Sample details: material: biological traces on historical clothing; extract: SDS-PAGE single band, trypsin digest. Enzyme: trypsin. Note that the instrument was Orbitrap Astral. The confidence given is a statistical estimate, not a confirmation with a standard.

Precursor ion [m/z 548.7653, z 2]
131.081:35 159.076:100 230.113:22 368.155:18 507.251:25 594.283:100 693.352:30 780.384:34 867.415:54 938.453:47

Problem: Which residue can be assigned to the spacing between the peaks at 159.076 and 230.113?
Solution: Observed difference: 71.037. Matching residue: alanine (A). Residue mass: 71.037.

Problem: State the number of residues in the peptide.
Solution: Residues: 12.

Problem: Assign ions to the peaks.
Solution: 159.076 [b2+]; 594.283 [y6+]; 867.415 [y9+]; 938.453 [y10+]; 131.081 [a2+]; 780.384 [y8+]; 693.352 [y7+]; 507.251 [y5+]; 230.113 [b3+]

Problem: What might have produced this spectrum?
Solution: SAASSVSSASSR (99%)

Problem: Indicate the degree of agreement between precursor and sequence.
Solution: Taking 548.7651 as the calculated m/z, the error equals +0.4 ppm.

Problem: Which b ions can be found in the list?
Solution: b2 and b3.